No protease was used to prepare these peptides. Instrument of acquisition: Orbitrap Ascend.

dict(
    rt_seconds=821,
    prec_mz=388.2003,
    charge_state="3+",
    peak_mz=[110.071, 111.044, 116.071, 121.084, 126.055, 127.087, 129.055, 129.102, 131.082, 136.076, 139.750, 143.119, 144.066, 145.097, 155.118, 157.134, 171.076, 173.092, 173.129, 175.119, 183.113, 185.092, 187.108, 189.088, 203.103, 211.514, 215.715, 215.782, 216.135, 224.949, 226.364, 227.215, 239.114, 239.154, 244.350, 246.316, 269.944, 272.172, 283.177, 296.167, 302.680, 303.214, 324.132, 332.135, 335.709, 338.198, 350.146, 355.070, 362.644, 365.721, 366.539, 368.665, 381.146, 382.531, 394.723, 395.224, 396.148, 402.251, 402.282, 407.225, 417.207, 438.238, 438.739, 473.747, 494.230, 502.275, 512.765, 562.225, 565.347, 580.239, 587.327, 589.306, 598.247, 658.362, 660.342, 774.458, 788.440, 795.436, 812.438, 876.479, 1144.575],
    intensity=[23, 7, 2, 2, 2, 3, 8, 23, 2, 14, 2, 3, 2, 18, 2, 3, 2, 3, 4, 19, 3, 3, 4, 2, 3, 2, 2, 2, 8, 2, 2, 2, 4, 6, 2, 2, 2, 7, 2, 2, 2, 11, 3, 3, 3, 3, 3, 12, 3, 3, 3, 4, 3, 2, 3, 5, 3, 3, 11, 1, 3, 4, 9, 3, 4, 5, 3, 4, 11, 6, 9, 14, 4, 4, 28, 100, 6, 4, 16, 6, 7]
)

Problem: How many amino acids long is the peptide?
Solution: A total of 9 residues.

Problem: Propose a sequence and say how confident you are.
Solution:
  HTEETYVKR | firm, 99%

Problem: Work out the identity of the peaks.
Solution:
| m/z | ion |
|---|---|
| 110.071 | H immonium |
| 175.119 | y1+ |
| 136.076 | Y immonium |
| 402.282 | y3+ |
| 565.347 | y4+ |
| 303.214 | y2+ |
| 580.239 | b5-H2O+ |
| 598.247 | b5+ |
| 239.114 | b2+ |
| 795.436 | y6+ |
| 350.146 | b3-H2O+ |
| 283.177 | y4++ |
Likely interfering peptide: TAISKASAQQR [z=3] - b2+ 173.092, y4+ 502.275, y5+ 589.306, y6+ 660.342, y7+ 788.440